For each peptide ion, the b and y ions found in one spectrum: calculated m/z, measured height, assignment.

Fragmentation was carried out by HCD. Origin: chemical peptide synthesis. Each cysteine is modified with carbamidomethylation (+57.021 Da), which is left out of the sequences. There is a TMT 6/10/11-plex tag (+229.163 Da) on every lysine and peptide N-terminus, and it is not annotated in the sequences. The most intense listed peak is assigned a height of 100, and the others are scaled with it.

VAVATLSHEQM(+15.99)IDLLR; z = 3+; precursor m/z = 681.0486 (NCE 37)
175.119 53 y1
288.203 9 y2
329.239 30 b1
400.276 29 b2
401.287 76 y3
499.344 48 b3
504.806 21 b8++
516.314 20 y4
569.327 52 b9++
570.381 70 b4
585.800 16 y9++
629.316 3 y10++
629.398 21 y5
633.356 35 b10++
671.429 100 b5
685.858 1 y11++
706.874 12 b11++
763.416 3 b12++
776.433 10 y6
784.513 42 b6
820.929 17 b13++
821.435 13 y14++
856.954 2 y15++
871.545 84 b7
877.471 2 b14++
904.492 18 y7
1008.604 2 b8
1033.535 19 y8
1137.646 2 b9
1170.594 6 y9
1257.626 4 y10
1370.710 1 y11

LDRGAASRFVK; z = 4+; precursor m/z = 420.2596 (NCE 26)
238.176 2 y2++
307.695 29 b3++
312.866 1 y6+++
336.206 3 b4++
343.254 5 b1
352.875 31 b8+++
371.724 1 b5++
376.276 58 y1
401.898 10 b9+++
407.243 13 b6++
407.586 100 y9+++
433.276 15 y5++
434.921 9 b10+++
445.928 3 y10+++
450.759 7 b7++
458.281 47 b2
468.795 40 y6++
475.344 20 y2
504.314 18 y7++
532.824 59 y8++
622.413 16 y3

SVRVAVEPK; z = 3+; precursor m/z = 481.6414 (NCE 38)
237.168 13 y2++
286.690 18 b3++
317.202 8 b1
336.224 3 b4++
371.742 6 b5++
376.276 40 y1
416.271 9 b2
421.276 6 b6++
473.328 100 y2
485.798 41 b7++
534.324 3 b8++
563.861 2 y8++
602.371 13 y3
701.440 7 y4
742.477 3 b5
772.477 6 y5
841.546 3 b6
871.545 2 y6
970.588 11 b7

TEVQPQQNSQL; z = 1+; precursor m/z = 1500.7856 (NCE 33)
331.218 5 b1
460.260 27 b2
559.329 40 b3
589.294 3 y5
687.387 100 b4
784.440 4 b5
814.405 30 y7
912.499 17 b6
942.464 3 y8
1040.557 15 b7
1154.600 10 b8
1241.632 7 b9
1369.691 6 b10

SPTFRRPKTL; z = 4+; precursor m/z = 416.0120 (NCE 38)
132.102 6 y1
233.150 8 y2
317.202 100 b1
325.529 6 b6+++
344.234 1 y4++
382.915 2 y7+++
409.740 4 b5++
422.284 6 y5++
448.949 10 y9+++
515.303 14 b3
536.317 6 b7++
590.407 3 y3
662.371 2 b4
672.919 2 y9++
687.460 8 y4

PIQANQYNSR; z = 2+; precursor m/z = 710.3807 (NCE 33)
175.119 22 y1
262.151 100 y2
376.194 2 y3
440.307 11 b2
568.366 11 b3
639.403 7 b4
753.446 4 b5
781.359 4 y6
852.396 7 y7
881.504 9 b6
980.454 10 y8
1044.568 4 b7
1093.538 6 y9

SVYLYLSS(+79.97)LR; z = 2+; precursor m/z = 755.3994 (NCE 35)
175.119 41 y1
288.203 34 y2
317.202 29 b1
416.271 24 b2
579.334 29 b3
692.418 100 b4
855.481 29 b5
968.565 16 b6
1055.597 2 b7

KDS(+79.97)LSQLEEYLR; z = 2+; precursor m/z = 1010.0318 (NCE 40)
175.119 100 y1
288.203 11 y2
451.266 61 y3
580.309 62 y4
587.428 48 b1
702.455 98 b2
720.381 8 b8++
784.902 9 b9++
822.436 32 y6
1037.526 23 y8
1150.610 37 y9

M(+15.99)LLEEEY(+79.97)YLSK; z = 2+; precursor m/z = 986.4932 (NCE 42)
376.276 87 y1
377.206 50 b1
463.308 100 y2
490.290 20 b2
576.392 51 y3
603.374 7 b3
732.416 6 b4
739.455 32 y4
982.485 11 y5
990.502 4 b6
1111.527 4 y6
1482.697 4 y9
1595.781 4 y10

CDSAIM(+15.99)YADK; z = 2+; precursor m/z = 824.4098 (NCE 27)
376.276 100 y1
390.201 12 b1
491.303 13 y2
505.228 52 b2
562.340 10 y3
592.260 7 b3
663.297 16 b4
725.403 12 y4
776.381 24 b5
872.439 9 y5
923.416 6 b6
985.523 3 y6
1056.560 3 y7
1143.592 12 y8
1157.517 2 b8
1258.619 3 y9
1272.544 18 b9

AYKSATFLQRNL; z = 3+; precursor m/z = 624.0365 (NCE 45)
301.207 65 b1
402.246 10 y3
411.268 14 b3++
454.784 19 b4++
464.271 18 b2
490.302 50 b5++
530.305 12 y4
540.826 100 b6++
614.361 49 b7++
643.389 10 y5
670.903 15 b8++
703.919 6 y10++
734.932 9 b9++
785.451 5 y11++
790.457 7 y6
891.505 5 y7
962.542 9 y8
1049.574 11 y9